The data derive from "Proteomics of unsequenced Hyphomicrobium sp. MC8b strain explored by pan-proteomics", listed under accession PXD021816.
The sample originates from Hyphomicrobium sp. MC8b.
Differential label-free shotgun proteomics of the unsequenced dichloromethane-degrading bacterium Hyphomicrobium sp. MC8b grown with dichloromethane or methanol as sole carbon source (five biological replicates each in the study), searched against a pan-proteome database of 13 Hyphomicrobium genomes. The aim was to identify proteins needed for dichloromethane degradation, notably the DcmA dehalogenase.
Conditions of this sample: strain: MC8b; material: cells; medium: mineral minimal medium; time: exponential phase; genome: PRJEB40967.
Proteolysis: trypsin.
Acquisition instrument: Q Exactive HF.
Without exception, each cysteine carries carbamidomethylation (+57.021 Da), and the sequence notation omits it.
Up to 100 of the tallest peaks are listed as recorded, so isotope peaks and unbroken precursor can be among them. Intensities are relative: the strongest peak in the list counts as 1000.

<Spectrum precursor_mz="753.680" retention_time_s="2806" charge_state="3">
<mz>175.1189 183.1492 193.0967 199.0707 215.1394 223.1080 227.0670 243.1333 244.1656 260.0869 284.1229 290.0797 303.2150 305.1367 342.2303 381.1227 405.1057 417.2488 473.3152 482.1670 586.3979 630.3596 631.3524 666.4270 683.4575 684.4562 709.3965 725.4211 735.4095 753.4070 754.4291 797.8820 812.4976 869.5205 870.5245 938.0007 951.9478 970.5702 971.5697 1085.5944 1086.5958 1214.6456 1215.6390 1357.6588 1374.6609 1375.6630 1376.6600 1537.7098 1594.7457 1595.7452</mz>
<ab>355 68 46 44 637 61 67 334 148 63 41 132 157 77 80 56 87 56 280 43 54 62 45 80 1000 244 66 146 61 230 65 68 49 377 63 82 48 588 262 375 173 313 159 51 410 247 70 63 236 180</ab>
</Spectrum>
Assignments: 175.1189: y1; 215.1394: a2; 243.1333: b2; 260.0869: internal DGS; 284.1229: internal GEP; 290.0797: internal CE; 303.2150: y2; 342.2303: y6^2; 381.1227: internal GYC; 405.1057: internal CED; 473.3152: y4; 586.3979: y5; 666.4270: y6-NH3; 683.4575: y6; 684.4562: y6 M+1; 797.8820: y14^2; 812.4976: y7; 869.5205: y8; 870.5245: y8 M+1; 970.5702: y9; 971.5697: y9 M+1; 1085.5944: y10; 1086.5958: y10 M+1; 1214.6456: y11; 1215.6390: y11 M+1; 1357.6588: y12-NH3; 1374.6609: y12; 1375.6630: y12 M+1; 1376.6600: y12 M+2; 1537.7098: y13; 1594.7457: y14; 1595.7452: y14 M+1
Putative peptide: IEDGSYGYCEDTGEPIGLKR
Match confidence: 0.99
Mods: only the fixed ones
Molecular formula: C96H147N25O36S
Monoisotopic mass: 2258.0161 Da
Cleavages seen: 14 of 19
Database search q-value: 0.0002
Source protein: RNA polymerase-binding transcription factor DksA (dksA, A0A1I7N342)
Stretches of unproven order: I1-E2, D3-Y6, G17-L18